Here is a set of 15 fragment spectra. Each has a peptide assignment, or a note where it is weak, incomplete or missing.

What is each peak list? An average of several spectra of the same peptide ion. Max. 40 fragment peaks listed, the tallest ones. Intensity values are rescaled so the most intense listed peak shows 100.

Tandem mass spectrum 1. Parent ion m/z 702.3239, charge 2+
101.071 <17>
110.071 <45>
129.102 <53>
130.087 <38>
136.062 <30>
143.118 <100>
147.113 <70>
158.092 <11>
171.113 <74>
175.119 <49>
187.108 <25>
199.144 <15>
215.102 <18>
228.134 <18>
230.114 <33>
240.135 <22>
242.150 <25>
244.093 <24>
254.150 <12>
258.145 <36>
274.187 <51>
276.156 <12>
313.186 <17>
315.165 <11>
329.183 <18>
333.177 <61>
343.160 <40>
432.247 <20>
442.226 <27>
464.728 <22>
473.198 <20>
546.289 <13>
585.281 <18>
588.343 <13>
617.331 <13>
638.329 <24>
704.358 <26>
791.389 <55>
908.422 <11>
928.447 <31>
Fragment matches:
y1 147.11
y2 276.16
y3 333.18
y4 432.25
y5 546.29
y6 617.33
y7 704.36
b2 171.11
b3 242.15
b4 329.18
y1-H2O 129.10
y1-NH3 130.09
y2-H2O 258.15
y3-H2O 315.17
a2 143.12
imm H 110.07
Possible peptides:
1. GIASMHCSANVGEK - almost certain, 99%

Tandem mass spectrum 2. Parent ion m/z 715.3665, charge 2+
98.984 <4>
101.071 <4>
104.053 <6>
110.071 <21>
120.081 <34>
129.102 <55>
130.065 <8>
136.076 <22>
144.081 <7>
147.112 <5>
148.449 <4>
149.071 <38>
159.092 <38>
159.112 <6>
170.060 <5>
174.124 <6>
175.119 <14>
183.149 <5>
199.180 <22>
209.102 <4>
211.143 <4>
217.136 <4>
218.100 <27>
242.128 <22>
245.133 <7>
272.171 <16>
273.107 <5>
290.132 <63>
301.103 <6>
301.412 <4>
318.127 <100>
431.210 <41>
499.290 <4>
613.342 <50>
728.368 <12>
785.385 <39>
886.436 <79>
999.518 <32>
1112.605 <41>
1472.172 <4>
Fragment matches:
y1 175.12
y2 272.17
y5 613.34
y6 728.37
y7 785.39
y8 886.44
y9 999.52
y10 1112.61
b2 318.13
b3 431.21
a2 290.13
int(ML-CO) 217.14
int(ML) 245.13
imm M 104.05
imm W 159.09
Possible peptides:
1. WMLITGN(deam)NLNPR - highly likely, 95%

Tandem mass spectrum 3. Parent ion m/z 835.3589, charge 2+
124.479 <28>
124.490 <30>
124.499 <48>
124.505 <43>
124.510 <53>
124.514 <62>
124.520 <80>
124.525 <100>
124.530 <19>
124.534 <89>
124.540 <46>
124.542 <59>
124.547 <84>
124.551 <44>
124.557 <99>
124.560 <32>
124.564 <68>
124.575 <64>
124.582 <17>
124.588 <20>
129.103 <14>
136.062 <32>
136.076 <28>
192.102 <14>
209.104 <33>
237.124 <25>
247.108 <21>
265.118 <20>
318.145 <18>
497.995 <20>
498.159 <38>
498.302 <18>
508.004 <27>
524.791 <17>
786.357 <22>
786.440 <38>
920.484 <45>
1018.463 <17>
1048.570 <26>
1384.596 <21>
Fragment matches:
y8 1018.46
b2 265.12
y1-H2O 129.10
b2-H2O 247.11
b3-H2O 318.15
a2 237.12
precursor-H3PO4^2+ 786.36
imm Y 136.08
Possible peptides:
1. YTAGSGDPLEH(ph)ESVK - about even, 60%

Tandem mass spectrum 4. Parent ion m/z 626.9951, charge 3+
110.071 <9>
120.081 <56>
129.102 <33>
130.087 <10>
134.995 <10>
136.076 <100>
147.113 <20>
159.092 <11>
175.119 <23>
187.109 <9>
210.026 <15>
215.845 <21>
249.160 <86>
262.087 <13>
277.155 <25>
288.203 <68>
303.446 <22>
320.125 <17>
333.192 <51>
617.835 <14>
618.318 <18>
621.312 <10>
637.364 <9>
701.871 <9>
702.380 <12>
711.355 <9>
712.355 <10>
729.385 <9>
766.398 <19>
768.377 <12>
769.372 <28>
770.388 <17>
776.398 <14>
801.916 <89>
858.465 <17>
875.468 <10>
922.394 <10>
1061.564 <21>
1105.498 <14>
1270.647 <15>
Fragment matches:
y1 147.11
y2 333.19
y6 776.40
y7 875.47
y11^2+ 637.36
y12^2+ 701.87
y13^2+ 766.40
y14^2+ 801.92
y15^2+ 858.47
b2 277.16
y1-H2O 129.10
y1-NH3 130.09
a2 249.16
precursor-NH3^3+ 621.31
int(VS) 187.11
imm Y 136.08
imm W 159.09
y12^2+ 13C 702.38
Possible peptides:
1. YLAEEGGRKVSQLDWK - almost certain, 99%

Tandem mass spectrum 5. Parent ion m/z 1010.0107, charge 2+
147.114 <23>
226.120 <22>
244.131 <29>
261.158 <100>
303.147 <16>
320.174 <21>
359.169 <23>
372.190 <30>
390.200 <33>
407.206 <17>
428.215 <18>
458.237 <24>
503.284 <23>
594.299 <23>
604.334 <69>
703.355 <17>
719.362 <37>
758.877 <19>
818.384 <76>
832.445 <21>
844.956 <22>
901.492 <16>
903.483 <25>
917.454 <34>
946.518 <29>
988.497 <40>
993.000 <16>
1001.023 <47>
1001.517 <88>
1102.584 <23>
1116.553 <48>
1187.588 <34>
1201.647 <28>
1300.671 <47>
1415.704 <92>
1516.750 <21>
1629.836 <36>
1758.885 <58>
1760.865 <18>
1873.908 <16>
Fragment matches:
y1 147.11
y2 261.16
y3 390.20
y4 503.28
y5 604.33
y6 719.36
y7 832.45
y8 903.48
y10 1102.58
y11 1201.65
b2 320.17
b3 407.21
b6 703.36
b7 818.38
b8 917.45
b9 988.50
b10 1116.55
b11 1187.59
b11^2+ 594.30
b12 1300.67
b13 1415.70
b14 1516.75
b14^2+ 758.88
b15 1629.84
b16 1758.89
y2-NH3 244.13
y3-H2O 372.19
b2-NH3 303.15
int(PQ) 226.12
int(QALD) 428.22
Possible peptides:
1. YRSPQADVAQALDTLENK - almost certain, 99%

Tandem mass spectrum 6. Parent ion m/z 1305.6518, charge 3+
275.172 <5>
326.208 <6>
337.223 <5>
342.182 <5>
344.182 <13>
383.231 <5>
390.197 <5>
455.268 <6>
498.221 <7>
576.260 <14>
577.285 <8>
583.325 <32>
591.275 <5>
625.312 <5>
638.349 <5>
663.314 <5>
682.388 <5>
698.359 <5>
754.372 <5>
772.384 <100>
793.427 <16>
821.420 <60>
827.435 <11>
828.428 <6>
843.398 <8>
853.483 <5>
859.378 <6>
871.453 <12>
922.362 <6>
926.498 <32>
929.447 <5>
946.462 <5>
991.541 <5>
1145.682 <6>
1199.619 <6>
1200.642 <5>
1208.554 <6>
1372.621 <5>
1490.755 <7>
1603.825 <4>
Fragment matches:
y2 275.17
y3 390.20
y5 576.26
y7 772.38
y8 871.45
y11 1199.62
y13 1490.76
y14 1603.83
b5 591.28
b12 1372.62
y7-H2O 754.37
y14-H2O^2+ 793.43
b9-H2O 929.45
int(PVGED) 498.22
y11 13C 1200.64
Possible peptides:
1. YAENIN(deam)AGLFDYPVLM(ox)AADILLYQTNLVPVGEDQK - more likely than not, 75%
2. YAEN(deam)INAGLFDYPVLM(ox)AADILLYQTNLVPVGEDQK - less likely, 10%
These differ only in where the modification sits.

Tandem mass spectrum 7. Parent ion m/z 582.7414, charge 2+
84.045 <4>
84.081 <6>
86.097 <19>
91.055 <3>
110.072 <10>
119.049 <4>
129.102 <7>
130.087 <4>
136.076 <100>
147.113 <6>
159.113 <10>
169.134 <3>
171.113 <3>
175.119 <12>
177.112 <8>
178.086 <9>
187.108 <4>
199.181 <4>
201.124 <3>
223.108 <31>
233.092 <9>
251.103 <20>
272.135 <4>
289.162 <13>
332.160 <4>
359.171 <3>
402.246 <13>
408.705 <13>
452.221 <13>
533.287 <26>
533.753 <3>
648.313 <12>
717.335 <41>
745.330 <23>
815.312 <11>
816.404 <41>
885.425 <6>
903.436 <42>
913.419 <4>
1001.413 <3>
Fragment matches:
y1 175.12
y2 289.16
y3 402.25
y4 533.29
y5 648.31
y6 815.31
y8 1001.41
b2 251.10
y2-NH3 272.14
y6-H3PO4 717.34
y6-H3PO4^2+ 359.17
y7-H3PO4 816.40
y7-H3PO4^2+ 408.71
y8-H3PO4 903.44
y8-H3PO4^2+ 452.22
b2-H2O 233.09
b3-H2O 332.16
a2 223.11
precursor-H3PO4^2+ 533.75
int(SV-CO) 159.11
int(SV) 187.11
imm L/I 86.10
imm Y 136.08
Possible peptides:
1. YSVS(ph)DMINR - almost certain, 99%

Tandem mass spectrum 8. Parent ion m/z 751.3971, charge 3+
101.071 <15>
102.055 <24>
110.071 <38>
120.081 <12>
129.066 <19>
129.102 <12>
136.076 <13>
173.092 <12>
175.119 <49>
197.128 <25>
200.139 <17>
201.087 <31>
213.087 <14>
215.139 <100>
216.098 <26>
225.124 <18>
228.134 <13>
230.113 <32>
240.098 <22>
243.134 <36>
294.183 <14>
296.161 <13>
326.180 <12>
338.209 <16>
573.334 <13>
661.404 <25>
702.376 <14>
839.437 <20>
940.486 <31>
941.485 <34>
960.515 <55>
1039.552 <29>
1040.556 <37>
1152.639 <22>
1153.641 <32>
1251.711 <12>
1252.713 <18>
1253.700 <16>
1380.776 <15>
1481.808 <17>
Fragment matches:
y1 175.12
y5 573.33
y6 702.38
y7 839.44
y8 940.49
y9 1039.55
y10 1152.64
y11 1251.71
b2 243.13
b2-H2O 225.12
b3-H2O 296.16
a1 102.06
a2 215.14
int(AE-CO) 173.09
int(QV-CO) 200.14
int(AE) 201.09
int(QV) 228.13
int(TQ) 230.11
imm Q 101.07
imm H 110.07
y8 13C 941.49
y9 13C 1040.56
y11 13C 1252.71
y11 13C2 1253.70
Possible peptides:
1. ELAETN(deam)ITQVIVTHEVEVAR - more likely than not, 65%
2. ELAETNITQ(deam)VIVTHEVEVAR - less likely, 25%
These differ only in where the modification sits.

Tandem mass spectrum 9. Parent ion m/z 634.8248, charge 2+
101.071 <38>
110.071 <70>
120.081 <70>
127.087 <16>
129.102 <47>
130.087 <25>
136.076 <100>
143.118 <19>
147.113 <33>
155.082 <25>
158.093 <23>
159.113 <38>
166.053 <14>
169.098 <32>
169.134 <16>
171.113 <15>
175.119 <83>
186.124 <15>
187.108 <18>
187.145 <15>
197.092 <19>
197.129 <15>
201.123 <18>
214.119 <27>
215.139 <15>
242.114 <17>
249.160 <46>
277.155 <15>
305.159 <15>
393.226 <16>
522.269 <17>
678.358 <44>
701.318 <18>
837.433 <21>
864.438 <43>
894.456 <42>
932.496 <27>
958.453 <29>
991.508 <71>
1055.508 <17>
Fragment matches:
y1 175.12
y3 393.23
y4 522.27
y6 678.36
y7 864.44
b2 277.16
y1-NH3 158.09
y2-NH3 305.16
a2 249.16
imm Q 101.07
imm F 120.08
imm Y 136.08
Possible peptides:
1. YLQWGVEAFR - almost certain, 99%

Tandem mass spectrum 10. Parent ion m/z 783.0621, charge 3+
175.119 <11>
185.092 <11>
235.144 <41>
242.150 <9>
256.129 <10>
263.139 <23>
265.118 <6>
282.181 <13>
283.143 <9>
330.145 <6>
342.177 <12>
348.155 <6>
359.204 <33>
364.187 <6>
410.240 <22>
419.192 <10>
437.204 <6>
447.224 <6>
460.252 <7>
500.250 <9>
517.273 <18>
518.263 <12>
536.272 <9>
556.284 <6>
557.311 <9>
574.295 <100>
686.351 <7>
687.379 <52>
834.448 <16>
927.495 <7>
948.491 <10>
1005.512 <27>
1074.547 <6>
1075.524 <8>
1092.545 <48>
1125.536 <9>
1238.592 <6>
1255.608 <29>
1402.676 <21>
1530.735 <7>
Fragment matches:
y1 175.12
y3 359.20
y4 460.25
y5 517.27
y6 574.30
y7 687.38
y8 834.45
y9 948.49
y10 1005.51
y13 1402.68
y14 1530.74
b2 263.14
b3 364.19
b5 536.27
y3-NH3 342.18
y5-NH3 500.25
y6-H2O 556.28
b4-H2O 447.22
b5-H2O 518.26
b7-H2O 686.35
b9-H2O 927.50
a2 235.14
int(PS) 185.09
int(LQ) 242.15
int(GTP) 256.13
int(YT) 265.12
int(PAL) 282.18
int(PALQ) 410.24
int(YTTA) 437.20
int(PALQF) 557.31
Possible peptides:
1. VYTTAPALQFYSGNFLGGTPSR - almost certain, 99%

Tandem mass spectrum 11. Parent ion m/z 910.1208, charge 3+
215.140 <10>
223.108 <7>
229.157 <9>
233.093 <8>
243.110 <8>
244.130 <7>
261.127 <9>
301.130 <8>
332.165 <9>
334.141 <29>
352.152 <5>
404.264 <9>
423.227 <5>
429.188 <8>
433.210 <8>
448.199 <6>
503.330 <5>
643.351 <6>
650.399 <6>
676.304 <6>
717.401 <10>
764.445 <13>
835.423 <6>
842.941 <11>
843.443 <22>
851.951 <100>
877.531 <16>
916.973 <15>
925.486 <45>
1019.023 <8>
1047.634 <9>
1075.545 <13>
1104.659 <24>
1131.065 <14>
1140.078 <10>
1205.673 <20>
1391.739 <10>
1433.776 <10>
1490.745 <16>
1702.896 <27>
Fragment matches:
y3 404.26
y4 503.33
y5 650.40
y6 764.45
y7 877.53
y9 1047.63
y10 1104.66
y13^2+ 717.40
y16 1702.90
y16^2+ 851.95
y17^2+ 925.49
y19^2+ 1075.55
b3 352.15
y16-H2O^2+ 842.94
y16-NH3^2+ 843.44
y17-NH3^2+ 916.97
y20-NH3^2+ 1131.07
b2-H2O 233.09
b3-H2O 334.14
b4-H2O 433.21
b6-NH3 676.30
a2 223.11
int(QN) 243.11
int(NW) 301.13
int(QNW) 429.19
int(NWF) 448.20
Possible peptides:
1. YSTVQNWFPGDNNTGGILNFVTKR - almost certain, 99%

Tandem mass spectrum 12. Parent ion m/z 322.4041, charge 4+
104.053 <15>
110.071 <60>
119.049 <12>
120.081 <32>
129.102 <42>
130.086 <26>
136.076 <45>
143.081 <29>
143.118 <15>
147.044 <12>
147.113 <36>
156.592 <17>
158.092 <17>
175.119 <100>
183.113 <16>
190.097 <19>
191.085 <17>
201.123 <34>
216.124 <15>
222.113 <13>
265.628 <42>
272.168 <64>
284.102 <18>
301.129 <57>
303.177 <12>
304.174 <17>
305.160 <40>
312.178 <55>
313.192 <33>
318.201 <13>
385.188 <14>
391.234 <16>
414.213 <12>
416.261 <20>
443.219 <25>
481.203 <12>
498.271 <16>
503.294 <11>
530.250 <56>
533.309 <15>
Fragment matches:
y1 175.12
y2 312.18
y2^2+ 156.59
y3 443.22
y3^2+ 222.11
y4 530.25
y4^2+ 265.63
b2 301.13
b3 414.21
y1-NH3 158.09
int(IS-H2O) 183.11
int(IS) 201.12
int(HLDD) 481.20
imm M 104.05
imm H 110.07
imm Y 136.08
Possible peptides:
1. YHLDDISMHR - almost certain, 99%

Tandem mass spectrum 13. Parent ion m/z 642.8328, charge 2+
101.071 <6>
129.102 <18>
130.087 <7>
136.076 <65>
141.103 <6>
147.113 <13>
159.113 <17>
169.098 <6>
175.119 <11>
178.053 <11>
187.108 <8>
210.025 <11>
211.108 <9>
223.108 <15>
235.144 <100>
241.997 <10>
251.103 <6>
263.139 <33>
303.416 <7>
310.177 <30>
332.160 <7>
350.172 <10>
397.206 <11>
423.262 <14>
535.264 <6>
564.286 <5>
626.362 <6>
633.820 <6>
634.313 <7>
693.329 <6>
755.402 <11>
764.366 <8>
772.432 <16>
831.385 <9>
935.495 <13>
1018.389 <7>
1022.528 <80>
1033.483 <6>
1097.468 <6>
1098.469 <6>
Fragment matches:
y1 147.11
y7 772.43
y8 935.50
y9 1022.53
b2 263.14
b3 350.17
y1-H2O 129.10
y1-NH3 130.09
y7-NH3 755.40
b3-H2O 332.16
a2 235.14
int(VS-CO) 159.11
int(VS-H2O) 169.10
int(VS) 187.11
int(SY-CO) 223.11
int(SY) 251.10
imm Q 101.07
imm Y 136.08
Possible peptides:
1. YVSYQGQQALK - highly likely, 90%

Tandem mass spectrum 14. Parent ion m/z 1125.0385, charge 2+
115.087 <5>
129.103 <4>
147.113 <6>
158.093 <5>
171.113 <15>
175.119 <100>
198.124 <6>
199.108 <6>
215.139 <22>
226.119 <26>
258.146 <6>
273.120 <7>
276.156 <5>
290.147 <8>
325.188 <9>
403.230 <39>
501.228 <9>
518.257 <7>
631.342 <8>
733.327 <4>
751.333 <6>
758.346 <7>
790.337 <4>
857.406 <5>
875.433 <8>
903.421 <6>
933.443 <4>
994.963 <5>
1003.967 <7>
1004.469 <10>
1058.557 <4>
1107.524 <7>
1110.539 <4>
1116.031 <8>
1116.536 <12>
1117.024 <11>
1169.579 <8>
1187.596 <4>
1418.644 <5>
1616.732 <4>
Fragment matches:
y1 175.12
y2 290.15
y3 403.23
y4 518.26
y5 631.34
y9 1058.56
y18^2+ 1003.97
y1-NH3 158.09
y2-NH3 273.12
y4-NH3 501.23
y7-NH3 857.41
y18-H2O^2+ 994.96
a2 215.14
precursor-H2O^2+ 1116.03
precursor-NH3^2+ 1116.54
int(VA) 171.11
int(PQ-CO) 198.12
int(PQ) 226.12
int(GSL) 258.15
int(PQV) 325.19
y18^2+ 13C 1004.47
precursor-NH3^2+ 13C 1117.02
Possible peptides:
1. EIPQVAGSLEEALNELDLDR and a potassium ion in place of a proton (+37.956 Da), position not fixed by the fragments - highly likely, 90%

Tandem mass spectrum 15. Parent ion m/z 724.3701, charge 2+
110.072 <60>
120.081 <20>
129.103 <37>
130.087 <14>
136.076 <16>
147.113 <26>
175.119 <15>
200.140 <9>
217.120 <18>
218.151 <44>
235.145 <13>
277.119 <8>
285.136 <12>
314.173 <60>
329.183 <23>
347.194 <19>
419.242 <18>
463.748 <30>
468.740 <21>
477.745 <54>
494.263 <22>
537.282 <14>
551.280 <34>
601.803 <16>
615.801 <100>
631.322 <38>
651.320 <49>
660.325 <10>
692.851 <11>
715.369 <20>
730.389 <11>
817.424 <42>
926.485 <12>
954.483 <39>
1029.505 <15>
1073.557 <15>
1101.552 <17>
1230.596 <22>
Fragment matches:
y1 147.11
y2 218.15
y3 347.19
y4 494.26
y9 1029.51
b3 419.24
b5 631.32
b6 730.39
b7 817.42
b8 954.48
b8^2+ 477.75
b9 1101.55
b9^2+ 551.28
b10 1230.60
b10^2+ 615.80
b11^2+ 651.32
y1-H2O 129.10
y1-NH3 130.09
y2-H2O 200.14
y3-H2O 329.18
b8-H2O^2+ 468.74
a2 235.15
a8 926.49
a9 1073.56
precursor-H2O^2+ 715.37
int(FE) 277.12
int(HF) 285.14
imm H 110.07
imm F 120.08
imm Y 136.08
Possible peptides:
1. YVRPDVSHFEAK - almost certain, 99%

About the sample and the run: The sample was obtained from Escherichia coli. Fragmented by HCD.